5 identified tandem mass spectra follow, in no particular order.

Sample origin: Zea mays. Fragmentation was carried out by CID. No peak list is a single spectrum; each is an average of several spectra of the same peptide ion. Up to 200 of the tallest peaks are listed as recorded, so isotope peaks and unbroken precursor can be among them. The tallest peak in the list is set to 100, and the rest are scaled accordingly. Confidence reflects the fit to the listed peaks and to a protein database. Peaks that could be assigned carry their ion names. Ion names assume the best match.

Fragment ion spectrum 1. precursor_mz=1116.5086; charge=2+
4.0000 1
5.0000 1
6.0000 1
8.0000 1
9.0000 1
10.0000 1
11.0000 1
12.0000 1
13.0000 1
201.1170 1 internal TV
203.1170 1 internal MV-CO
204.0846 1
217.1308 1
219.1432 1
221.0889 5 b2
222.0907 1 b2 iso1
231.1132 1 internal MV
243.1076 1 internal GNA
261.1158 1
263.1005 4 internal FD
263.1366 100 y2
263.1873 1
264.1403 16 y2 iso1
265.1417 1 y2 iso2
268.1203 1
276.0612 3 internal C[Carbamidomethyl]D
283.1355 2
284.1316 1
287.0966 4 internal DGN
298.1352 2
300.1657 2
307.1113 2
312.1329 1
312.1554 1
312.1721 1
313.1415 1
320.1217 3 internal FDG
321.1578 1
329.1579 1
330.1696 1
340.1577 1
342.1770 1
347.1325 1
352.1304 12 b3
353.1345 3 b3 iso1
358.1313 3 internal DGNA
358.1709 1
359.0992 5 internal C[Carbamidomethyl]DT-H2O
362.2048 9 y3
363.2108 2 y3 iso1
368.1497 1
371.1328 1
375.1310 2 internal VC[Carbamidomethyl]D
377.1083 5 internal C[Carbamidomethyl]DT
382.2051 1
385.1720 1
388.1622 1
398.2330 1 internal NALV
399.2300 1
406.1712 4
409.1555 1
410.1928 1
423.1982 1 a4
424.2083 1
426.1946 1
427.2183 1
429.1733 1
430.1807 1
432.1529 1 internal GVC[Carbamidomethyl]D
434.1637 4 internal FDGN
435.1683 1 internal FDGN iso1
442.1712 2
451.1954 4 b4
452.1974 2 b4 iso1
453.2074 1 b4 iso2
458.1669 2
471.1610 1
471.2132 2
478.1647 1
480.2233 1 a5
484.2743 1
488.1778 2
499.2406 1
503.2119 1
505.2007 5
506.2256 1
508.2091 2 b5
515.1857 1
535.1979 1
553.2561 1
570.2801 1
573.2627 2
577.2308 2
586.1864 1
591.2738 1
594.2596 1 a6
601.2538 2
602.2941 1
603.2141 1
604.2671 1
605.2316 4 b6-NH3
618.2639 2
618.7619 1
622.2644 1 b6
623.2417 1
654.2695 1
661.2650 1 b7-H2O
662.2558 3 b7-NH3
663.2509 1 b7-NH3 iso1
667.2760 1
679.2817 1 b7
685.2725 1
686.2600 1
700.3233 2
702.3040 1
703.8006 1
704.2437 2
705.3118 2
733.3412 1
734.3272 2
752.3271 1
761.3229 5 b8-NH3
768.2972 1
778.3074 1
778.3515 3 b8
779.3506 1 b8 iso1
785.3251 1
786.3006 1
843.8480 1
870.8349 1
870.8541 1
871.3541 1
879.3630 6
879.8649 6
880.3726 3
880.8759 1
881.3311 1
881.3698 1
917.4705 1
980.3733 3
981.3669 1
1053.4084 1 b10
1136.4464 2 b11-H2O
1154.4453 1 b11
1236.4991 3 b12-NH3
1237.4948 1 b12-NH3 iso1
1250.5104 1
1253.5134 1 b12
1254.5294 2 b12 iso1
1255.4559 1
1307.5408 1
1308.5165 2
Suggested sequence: GYMVGNGVC[Carbamidomethyl]DTVFDGNALVPF
Confidence: 99%
Other possibilities: none close
Modified residues: carbamidomethylation on C9

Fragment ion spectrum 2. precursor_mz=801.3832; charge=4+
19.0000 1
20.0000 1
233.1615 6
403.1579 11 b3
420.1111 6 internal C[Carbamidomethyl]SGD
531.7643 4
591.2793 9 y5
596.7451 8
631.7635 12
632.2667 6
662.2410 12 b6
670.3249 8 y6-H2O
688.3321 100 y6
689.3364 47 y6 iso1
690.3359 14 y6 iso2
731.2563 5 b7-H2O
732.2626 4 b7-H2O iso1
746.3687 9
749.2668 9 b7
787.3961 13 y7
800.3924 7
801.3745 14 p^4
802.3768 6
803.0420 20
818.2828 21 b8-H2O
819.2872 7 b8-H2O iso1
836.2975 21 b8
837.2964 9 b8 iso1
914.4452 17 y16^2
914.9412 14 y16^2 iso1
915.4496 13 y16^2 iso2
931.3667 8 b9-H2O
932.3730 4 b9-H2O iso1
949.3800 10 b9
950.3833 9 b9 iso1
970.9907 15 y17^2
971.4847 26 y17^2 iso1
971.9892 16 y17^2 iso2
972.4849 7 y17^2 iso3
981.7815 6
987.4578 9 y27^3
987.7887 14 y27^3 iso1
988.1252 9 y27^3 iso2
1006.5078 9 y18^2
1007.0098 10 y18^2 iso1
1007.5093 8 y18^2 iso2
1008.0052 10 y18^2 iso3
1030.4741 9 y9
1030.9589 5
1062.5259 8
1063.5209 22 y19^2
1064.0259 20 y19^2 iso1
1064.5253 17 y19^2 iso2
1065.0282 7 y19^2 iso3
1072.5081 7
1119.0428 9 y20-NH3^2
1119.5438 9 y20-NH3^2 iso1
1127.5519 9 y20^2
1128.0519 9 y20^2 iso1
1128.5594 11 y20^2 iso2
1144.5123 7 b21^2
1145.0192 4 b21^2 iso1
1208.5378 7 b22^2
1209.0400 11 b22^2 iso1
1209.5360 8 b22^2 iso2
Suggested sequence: LEC[Carbamidomethyl]SGDSSLQNALDLVHGYLDQVPSYGHK
Confidence: 99%
Other possibilities: none close
Modified residues: carbamidomethylation on C3

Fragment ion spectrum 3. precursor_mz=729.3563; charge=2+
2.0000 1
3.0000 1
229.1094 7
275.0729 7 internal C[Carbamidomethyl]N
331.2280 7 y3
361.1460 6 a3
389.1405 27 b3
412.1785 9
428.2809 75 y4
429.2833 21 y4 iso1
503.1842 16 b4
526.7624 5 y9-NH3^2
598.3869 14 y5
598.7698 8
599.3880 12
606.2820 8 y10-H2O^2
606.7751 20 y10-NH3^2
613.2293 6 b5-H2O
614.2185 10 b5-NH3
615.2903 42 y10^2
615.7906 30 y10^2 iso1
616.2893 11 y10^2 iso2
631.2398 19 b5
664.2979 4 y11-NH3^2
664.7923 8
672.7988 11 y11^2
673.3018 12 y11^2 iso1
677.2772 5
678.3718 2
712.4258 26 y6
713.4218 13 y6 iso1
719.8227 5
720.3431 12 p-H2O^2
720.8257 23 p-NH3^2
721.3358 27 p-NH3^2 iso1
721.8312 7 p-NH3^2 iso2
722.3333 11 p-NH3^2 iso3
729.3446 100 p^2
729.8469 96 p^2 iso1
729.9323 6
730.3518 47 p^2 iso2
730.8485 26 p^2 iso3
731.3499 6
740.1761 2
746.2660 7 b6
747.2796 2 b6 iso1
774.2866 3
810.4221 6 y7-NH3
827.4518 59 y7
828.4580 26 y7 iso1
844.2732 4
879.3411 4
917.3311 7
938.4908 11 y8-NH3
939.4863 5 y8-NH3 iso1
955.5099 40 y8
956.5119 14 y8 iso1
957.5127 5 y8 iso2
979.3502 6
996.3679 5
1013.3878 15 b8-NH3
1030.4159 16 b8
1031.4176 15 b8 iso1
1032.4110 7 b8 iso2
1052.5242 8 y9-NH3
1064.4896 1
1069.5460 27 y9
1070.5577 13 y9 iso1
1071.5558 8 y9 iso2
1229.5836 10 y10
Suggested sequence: LDC[Carbamidomethyl]NQDNK[Acetyl]PLAK
Confidence: 99%
Other possibilities: none close
Modified residues: carbamidomethylation on C3 and acetylation on K8

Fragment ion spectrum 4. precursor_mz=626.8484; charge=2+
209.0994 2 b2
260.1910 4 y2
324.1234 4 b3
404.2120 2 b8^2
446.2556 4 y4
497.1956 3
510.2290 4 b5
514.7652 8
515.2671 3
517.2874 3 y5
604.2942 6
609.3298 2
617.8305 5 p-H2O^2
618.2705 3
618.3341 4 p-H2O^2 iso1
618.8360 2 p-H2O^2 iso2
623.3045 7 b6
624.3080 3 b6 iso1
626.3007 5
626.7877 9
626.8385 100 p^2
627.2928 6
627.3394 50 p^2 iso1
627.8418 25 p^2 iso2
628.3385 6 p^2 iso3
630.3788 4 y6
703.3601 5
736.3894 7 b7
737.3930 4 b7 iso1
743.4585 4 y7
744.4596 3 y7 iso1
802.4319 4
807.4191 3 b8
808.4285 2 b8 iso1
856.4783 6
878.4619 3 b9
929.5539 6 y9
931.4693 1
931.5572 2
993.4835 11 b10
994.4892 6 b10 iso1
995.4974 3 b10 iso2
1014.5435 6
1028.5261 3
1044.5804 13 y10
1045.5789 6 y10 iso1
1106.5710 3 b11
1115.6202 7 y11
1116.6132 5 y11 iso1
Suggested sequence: HAN[Deamidated]SVLLAADLK
Confidence: 99%
Other possibilities: none close
Modified residues: deamidation on N3

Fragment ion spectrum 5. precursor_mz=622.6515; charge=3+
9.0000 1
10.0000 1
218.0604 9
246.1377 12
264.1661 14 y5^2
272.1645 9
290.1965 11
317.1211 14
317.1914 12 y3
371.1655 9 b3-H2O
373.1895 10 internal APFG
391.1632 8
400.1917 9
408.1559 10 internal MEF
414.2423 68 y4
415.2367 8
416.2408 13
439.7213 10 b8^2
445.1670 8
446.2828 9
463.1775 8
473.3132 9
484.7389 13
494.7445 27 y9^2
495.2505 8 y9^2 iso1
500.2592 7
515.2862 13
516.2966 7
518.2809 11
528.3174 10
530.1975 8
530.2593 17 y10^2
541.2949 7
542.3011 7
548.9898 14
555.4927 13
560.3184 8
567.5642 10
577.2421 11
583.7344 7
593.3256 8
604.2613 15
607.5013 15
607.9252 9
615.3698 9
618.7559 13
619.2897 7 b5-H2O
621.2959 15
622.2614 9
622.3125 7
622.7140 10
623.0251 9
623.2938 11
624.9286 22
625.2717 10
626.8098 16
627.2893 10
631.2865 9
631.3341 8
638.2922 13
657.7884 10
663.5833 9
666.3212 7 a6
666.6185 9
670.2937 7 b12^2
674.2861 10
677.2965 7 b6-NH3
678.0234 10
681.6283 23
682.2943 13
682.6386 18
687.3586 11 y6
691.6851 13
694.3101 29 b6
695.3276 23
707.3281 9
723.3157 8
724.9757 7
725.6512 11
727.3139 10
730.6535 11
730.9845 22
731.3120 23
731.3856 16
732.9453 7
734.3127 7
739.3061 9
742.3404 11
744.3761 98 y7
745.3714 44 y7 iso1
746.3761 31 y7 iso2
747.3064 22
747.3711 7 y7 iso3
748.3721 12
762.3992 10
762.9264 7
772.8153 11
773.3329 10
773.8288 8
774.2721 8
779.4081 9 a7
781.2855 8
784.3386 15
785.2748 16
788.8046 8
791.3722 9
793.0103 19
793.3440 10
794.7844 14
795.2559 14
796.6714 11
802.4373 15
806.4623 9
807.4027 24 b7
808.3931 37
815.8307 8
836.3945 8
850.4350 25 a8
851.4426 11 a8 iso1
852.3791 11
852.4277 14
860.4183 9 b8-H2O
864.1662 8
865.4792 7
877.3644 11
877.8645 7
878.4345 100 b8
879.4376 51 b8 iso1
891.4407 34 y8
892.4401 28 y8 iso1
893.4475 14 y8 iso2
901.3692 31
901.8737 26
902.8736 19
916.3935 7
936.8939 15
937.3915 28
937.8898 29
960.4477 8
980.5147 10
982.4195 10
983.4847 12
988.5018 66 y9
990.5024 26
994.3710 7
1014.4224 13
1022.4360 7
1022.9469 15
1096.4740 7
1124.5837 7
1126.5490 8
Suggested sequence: KMEFTGLAPFGC[Carbamidomethyl]IPAAR
Confidence: 99%
Other possibilities: none close
Modified residues: carbamidomethylation on C12